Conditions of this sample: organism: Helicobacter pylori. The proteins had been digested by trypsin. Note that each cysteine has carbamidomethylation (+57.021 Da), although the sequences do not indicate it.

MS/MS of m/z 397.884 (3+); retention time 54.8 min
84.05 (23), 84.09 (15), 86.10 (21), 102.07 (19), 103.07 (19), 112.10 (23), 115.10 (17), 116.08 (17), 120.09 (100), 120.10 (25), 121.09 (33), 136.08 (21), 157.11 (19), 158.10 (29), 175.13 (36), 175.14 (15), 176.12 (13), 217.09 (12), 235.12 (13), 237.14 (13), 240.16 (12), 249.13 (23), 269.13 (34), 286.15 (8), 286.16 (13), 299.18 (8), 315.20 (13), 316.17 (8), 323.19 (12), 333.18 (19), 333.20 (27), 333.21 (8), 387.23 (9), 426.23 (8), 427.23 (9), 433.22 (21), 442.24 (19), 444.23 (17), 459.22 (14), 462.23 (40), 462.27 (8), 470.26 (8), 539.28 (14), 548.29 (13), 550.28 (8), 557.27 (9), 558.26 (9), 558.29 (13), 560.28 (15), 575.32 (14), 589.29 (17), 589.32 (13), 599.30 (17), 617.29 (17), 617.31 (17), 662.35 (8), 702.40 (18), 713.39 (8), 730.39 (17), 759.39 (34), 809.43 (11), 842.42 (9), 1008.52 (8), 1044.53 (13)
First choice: FERPSLESAR
Confidence in the match: confident, 99%
Not ruled out: none
PTMs: none
Elemental formula: C51H82N16O17
Cleavages seen: 6 of 9
From protein: Dual-specificity RNA methyltransferase RlmN (rlmN, Q9ZJI4)
Order not shown by the fragments: E2-R3, S8-R10
Matched peaks: 249.13 a2, 333.18 y3, 433.22 b3, 462.23 y4, 558.29 y5-NH3, 575.32 y5, 599.30 b5-H2O, 617.31 b5, 662.35 y6, 730.39 b6, 759.39 y7, 1044.53 y9